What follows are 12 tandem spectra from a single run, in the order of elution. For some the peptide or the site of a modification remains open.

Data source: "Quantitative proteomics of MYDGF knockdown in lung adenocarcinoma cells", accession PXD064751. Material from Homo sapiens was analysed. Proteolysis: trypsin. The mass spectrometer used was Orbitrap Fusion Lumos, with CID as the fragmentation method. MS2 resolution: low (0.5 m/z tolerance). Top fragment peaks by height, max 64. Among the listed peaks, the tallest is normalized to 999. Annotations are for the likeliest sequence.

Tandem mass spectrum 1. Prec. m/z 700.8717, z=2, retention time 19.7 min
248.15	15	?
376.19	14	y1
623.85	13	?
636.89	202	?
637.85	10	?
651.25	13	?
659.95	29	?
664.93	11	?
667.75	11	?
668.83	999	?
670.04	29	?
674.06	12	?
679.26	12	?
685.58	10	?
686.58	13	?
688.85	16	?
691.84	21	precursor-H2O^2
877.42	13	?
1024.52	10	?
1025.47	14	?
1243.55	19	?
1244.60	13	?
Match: (tmt)-M(ox)M(ox)PEFQK(tmt)
How sure: 90%
Modifications: a TMT 6/10/11-plex tag on the N-terminus, oxidation on M1, oxidation on M2 and a TMT 6/10/11-plex tag on K7
Calculated mass: 1399.7245 Da
Explained intensity: 2%
Backbone bonds with an ion: 1 of 6
Order not fixed by the main ion series: M1-Q6

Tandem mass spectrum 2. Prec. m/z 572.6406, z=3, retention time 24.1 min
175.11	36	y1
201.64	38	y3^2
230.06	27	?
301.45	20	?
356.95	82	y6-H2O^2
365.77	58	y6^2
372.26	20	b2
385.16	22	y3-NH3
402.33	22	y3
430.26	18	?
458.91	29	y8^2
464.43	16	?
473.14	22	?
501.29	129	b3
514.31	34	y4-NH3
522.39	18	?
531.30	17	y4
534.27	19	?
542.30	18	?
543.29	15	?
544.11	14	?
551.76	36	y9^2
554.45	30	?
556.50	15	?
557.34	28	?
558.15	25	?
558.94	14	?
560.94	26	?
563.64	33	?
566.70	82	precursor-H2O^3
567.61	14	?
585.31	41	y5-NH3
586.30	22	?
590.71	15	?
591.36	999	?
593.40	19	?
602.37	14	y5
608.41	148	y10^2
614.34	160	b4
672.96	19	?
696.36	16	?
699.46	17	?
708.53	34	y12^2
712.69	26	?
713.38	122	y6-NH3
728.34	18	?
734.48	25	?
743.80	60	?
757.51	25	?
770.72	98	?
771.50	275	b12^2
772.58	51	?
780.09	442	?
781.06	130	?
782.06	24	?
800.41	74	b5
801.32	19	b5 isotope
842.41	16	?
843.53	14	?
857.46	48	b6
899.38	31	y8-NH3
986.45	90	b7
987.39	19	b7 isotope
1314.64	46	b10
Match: (tmt)-AAELWGEQAEARR
How sure: 99%
Modifications: a TMT 6/10/11-plex tag on the N-terminus
Calculated mass: 1714.8954 Da
Explained intensity: 42%
Backbone bonds with an ion: 11 of 12
Order not fixed by the main ion series: A11-R12

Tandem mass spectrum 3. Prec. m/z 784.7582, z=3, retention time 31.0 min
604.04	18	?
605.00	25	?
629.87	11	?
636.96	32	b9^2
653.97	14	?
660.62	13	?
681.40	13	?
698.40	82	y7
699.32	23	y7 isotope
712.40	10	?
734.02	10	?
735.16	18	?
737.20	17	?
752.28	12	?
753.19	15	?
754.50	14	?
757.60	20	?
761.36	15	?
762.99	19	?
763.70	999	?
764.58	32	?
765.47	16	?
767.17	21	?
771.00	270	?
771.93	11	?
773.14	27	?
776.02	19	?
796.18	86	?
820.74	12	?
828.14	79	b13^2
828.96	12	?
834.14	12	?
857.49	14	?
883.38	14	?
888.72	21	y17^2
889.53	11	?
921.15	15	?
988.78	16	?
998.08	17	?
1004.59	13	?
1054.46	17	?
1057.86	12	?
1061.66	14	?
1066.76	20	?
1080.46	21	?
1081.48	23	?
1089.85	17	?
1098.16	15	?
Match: (tmt)-M(ox)AESLRIPEGPIDQGPAIGR
How sure: 90%
Modifications: a TMT 6/10/11-plex tag on the N-terminus and oxidation on M1
Calculated mass: 2351.2470 Da
Explained intensity: 11%
Backbone bonds with an ion: 3 of 19
Order not fixed by the main ion series: M1-E3, S4-E9, G10-D13, Q14-R20

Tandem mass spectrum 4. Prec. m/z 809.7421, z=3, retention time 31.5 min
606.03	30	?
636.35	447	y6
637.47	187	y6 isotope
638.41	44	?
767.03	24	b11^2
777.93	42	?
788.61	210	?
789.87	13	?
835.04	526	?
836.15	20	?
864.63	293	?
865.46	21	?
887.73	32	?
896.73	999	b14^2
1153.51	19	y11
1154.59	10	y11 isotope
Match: (tmt)-AEALM(ox)RELDEEGSDPPLPGR
How sure: 60%

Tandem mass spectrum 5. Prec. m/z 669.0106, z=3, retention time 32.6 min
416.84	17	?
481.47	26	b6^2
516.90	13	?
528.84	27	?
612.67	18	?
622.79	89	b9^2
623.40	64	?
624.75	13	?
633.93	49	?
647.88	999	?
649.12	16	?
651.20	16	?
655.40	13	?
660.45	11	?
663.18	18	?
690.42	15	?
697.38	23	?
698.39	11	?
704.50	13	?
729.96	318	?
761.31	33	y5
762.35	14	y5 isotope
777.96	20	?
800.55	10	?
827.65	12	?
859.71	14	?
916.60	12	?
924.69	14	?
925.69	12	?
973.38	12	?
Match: (tmt)-GLRFEEAPDYM(ox)YLR
How sure: 90%
Modifications: a TMT 6/10/11-plex tag on the N-terminus and oxidation on M11
Calculated mass: 2003.9978 Da
Explained intensity: 8%
Backbone bonds with an ion: 2 of 13
Order not fixed by the main ion series: G1-E6, A7-D9, Y10-R14

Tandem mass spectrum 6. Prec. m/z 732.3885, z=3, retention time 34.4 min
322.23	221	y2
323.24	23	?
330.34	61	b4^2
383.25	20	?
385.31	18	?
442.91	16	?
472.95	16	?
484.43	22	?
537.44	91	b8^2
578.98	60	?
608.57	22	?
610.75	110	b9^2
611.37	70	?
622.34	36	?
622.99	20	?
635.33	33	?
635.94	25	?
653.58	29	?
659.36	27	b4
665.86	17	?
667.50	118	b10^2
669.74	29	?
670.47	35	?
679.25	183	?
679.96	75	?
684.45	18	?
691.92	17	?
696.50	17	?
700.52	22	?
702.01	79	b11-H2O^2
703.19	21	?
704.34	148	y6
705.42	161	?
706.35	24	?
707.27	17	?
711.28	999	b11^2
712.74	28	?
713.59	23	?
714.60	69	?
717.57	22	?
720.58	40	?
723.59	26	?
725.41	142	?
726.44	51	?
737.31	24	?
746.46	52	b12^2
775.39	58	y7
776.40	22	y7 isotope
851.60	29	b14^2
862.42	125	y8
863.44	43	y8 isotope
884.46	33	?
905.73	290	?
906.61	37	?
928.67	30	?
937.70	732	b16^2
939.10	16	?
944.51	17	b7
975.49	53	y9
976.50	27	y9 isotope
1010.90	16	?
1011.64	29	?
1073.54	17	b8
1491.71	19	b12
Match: (tmt)-SRADLTAEM(ox)ISAPLGDFR
How sure: 99%
Modifications: a TMT 6/10/11-plex tag on the N-terminus and oxidation on M9
Calculated mass: 2194.1255 Da
Explained intensity: 61%
Backbone bonds with an ion: 9 of 17
Order not fixed by the main ion series: S1-D4, L5-A7, P13-L14, G15-D16, F17-R18

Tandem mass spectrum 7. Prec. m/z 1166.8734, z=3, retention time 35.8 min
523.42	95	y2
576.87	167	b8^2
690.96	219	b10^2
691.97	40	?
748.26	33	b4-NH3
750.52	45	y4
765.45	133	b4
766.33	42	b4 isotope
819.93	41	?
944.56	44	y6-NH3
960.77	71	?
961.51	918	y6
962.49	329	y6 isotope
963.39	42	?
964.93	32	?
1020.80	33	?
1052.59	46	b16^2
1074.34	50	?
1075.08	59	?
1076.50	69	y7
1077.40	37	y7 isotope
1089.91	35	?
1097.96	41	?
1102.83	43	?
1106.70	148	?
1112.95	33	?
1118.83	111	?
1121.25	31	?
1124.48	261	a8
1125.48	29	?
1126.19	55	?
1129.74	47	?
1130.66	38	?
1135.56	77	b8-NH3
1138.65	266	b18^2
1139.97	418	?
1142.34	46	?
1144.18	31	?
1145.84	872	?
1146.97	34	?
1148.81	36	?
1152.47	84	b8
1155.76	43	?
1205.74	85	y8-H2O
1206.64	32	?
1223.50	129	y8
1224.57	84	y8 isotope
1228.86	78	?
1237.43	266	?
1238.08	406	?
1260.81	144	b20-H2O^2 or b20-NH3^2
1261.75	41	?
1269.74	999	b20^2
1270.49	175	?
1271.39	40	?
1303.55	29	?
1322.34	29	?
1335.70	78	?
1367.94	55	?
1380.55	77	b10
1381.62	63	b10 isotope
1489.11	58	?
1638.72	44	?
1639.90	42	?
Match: (tmt)-TRYDSGQDLDEEGM(ox)NM(ox)GDFDPNNIFK(tmt)
How sure: 90%
Modifications: a TMT 6/10/11-plex tag on the N-terminus, oxidation on M14, oxidation on M16 and a TMT 6/10/11-plex tag on K26
Calculated mass: 3497.5757 Da
Explained intensity: 54%
Backbone bonds with an ion: 9 of 25
Order not fixed by the main ion series: T1-D4, S5-D8, L9-D10, E11-M16, G17-D18, P21-N22, N23-I24, F25-K26

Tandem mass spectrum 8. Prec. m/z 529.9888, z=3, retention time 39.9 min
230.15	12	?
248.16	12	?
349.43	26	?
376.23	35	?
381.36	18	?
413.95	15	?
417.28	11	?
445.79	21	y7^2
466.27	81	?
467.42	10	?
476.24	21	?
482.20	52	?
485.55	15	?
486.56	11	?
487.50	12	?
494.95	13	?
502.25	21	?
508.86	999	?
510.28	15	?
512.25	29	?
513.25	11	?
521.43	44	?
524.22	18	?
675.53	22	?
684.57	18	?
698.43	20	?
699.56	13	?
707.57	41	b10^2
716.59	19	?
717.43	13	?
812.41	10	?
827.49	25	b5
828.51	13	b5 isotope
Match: (tmt)-LLLEEAVM(ox)LRR
How sure: 90%
Modifications: a TMT 6/10/11-plex tag on the N-terminus and oxidation on M8
Calculated mass: 1586.9381 Da
Explained intensity: 6%
Backbone bonds with an ion: 3 of 10
Order not fixed by the main ion series: L1-E4, A6-R10

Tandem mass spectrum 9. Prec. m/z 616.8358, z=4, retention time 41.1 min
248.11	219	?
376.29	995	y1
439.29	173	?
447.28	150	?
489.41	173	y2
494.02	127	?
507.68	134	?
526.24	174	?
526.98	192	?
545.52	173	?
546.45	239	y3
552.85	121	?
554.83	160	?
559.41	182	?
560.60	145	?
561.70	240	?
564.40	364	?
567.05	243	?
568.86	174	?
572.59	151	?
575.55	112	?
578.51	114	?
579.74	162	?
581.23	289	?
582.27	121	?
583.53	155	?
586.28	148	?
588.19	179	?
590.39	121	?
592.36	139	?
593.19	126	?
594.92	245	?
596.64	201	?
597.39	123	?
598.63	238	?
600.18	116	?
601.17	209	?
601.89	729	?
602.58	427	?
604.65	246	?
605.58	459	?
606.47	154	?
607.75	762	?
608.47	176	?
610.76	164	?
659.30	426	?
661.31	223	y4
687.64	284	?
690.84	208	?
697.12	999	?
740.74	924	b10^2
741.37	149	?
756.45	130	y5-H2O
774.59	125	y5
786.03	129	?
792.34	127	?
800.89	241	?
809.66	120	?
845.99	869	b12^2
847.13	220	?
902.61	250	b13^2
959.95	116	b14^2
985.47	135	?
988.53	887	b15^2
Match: (tmt)-AEM(ox)DEVERFQPLLDGLK(tmt)
How sure: 90%
Modifications: a TMT 6/10/11-plex tag on the N-terminus, oxidation on M3 and a TMT 6/10/11-plex tag on K17
Calculated mass: 2463.3085 Da
Explained intensity: 29%
Backbone bonds with an ion: 6 of 16
Order not fixed by the main ion series: A1-Q10, P11-L12

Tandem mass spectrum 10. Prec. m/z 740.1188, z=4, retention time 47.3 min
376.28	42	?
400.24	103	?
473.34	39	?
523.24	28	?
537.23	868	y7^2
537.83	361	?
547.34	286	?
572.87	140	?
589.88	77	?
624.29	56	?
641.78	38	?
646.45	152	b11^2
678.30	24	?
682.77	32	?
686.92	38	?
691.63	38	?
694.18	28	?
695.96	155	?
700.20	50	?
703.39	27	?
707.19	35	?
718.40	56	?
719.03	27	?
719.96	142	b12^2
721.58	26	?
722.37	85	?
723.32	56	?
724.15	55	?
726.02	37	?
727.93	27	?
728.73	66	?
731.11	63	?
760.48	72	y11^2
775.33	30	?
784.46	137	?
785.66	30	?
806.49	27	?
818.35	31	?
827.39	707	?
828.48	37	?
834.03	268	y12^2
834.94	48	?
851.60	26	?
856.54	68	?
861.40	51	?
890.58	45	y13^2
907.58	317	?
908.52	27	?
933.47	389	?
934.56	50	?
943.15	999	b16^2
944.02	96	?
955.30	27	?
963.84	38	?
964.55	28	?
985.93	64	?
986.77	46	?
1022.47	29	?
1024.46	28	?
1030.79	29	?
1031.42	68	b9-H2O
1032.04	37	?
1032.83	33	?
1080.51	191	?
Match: (ac)-M(ox)DAVNAFNQELFSLMDM(ox)K(tmt)PPISR
How sure: 75%
Other contenders: (ac)-M(ox)DAVNAFNQELFSLM(ox)DMK(tmt)PPISR - 15%

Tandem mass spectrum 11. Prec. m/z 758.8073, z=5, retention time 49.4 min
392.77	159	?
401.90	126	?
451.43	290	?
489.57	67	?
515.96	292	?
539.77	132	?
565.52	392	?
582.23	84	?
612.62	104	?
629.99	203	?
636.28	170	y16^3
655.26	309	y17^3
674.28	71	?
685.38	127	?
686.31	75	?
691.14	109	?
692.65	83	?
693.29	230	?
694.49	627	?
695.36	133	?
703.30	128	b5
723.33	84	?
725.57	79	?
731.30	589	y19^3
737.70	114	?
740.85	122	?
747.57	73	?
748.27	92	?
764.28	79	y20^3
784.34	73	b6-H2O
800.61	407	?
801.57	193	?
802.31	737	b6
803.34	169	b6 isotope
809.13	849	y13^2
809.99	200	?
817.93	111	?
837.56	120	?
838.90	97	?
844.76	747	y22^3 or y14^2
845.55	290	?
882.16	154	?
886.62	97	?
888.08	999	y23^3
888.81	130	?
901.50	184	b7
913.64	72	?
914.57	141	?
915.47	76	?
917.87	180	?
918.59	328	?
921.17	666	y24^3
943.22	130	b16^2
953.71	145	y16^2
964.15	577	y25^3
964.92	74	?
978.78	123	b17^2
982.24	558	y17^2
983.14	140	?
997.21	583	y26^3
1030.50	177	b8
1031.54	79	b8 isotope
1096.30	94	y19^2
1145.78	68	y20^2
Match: (tmt)-AAETTVVEVEEIVDIGAFAPEDIHIPQIYVHR
How sure: 90%
Modifications: a TMT 6/10/11-plex tag on the N-terminus
Calculated mass: 3788.9828 Da
Explained intensity: 55%
Backbone bonds with an ion: 11 of 31
Order not fixed by the main ion series: A1-T5, E10-I12, D14-I15, F18-A19, P20-R32

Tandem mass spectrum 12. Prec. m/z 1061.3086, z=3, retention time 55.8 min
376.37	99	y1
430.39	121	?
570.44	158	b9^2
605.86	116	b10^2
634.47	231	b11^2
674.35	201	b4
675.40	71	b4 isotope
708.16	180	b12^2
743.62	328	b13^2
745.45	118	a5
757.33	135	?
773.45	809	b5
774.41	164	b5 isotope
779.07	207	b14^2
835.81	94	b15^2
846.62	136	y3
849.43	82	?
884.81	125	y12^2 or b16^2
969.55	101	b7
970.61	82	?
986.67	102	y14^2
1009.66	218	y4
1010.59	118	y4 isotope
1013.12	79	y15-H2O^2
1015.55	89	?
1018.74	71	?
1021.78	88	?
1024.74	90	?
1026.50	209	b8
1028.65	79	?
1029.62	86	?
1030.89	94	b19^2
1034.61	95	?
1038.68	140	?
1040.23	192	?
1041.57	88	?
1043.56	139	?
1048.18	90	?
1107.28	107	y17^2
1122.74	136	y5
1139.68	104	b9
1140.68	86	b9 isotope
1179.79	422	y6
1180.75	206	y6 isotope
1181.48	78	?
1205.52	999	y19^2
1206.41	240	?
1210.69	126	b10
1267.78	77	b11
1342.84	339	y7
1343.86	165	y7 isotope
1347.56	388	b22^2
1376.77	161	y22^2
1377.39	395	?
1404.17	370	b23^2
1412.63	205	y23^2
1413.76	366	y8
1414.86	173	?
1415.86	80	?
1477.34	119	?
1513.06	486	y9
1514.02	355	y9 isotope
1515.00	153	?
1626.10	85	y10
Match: (tmt)-EAPFVPVGIAGFAAIVAYGLYK(tmt)LK(tmt)
How sure: 99%
Modifications: a TMT 6/10/11-plex tag on the N-terminus, a TMT 6/10/11-plex tag on K22 and a TMT 6/10/11-plex tag on K24
Calculated mass: 3180.8924 Da
Explained intensity: 76%
Backbone bonds with an ion: 21 of 23
Order not fixed by the main ion series: P3-F4, P6-V7